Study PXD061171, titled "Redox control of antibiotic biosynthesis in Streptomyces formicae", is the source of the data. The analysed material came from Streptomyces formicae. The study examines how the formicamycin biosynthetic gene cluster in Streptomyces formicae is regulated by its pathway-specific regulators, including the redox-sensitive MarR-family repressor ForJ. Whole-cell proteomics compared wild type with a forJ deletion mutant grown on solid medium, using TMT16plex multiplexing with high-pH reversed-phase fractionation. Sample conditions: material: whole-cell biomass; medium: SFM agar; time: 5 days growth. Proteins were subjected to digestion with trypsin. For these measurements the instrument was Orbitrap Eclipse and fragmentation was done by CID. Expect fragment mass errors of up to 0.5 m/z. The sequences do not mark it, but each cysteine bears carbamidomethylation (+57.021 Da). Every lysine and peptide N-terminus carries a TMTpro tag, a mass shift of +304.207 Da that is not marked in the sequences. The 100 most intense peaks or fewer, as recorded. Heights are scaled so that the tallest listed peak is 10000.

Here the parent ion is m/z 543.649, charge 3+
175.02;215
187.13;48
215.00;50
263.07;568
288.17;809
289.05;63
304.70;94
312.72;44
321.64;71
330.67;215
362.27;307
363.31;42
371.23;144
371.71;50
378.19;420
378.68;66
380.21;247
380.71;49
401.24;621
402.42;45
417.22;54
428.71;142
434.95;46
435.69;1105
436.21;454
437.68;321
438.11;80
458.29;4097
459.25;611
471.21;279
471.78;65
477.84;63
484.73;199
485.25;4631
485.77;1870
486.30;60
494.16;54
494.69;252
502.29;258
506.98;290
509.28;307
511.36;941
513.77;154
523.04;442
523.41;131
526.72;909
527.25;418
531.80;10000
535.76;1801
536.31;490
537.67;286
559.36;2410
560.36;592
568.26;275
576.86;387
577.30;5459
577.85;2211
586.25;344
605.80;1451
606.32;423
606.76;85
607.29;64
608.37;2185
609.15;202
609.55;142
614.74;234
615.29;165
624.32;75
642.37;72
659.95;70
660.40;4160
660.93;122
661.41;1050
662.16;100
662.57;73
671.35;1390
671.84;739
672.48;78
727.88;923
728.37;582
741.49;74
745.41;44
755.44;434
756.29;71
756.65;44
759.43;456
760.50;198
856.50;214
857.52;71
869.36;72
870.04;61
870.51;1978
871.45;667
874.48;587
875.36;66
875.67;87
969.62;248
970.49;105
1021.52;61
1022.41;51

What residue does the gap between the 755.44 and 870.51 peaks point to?
The step is 115.07; aspartate (D) has residue mass 115.03 and matches it.

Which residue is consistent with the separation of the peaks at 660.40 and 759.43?
The gap is 99.03, which matches valine (V), residue mass 99.07.

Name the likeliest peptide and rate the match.
GFVFDVTTGLLR (prob. 99%)

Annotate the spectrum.
175.02 y1
288.17 y2
330.67 y6++
362.27 b1
363.31 b1 13C
380.21 y7++
401.24 y3
402.42 y3 13C
435.69 b5++
437.68 y8++
458.29 y4
459.25 y4 13C
485.25 b6++
502.29 y9-H2O++
509.28 b2
511.36 y9++
526.72 b7-H2O++
535.76 b7++
559.36 y5
560.36 y5 13C
577.30 b8-H2O++
605.80 b9-H2O++
608.37 b3
660.40 y6
671.35 b10++
727.88 b11++
755.44 b4
756.29 b4 13C
759.43 y7
760.50 y7 13C
856.50 y8-H2O
857.52 y8-H2O 13C
870.51 b5
871.45 b5 13C
874.48 y8
875.36 y8 13C
969.62 b6
970.49 b6 13C

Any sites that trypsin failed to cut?
Count: 0.

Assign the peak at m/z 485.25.
That peak, m/z 485.25, is b6++: the first 6 residues (GFVFDV), charge 2+.

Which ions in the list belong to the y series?
y1, y2, y3, y4, y5, y6, y7, y8 and y9.

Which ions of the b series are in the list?
b1, b2, b3, b4, b5, b6, b7, b10 and b11.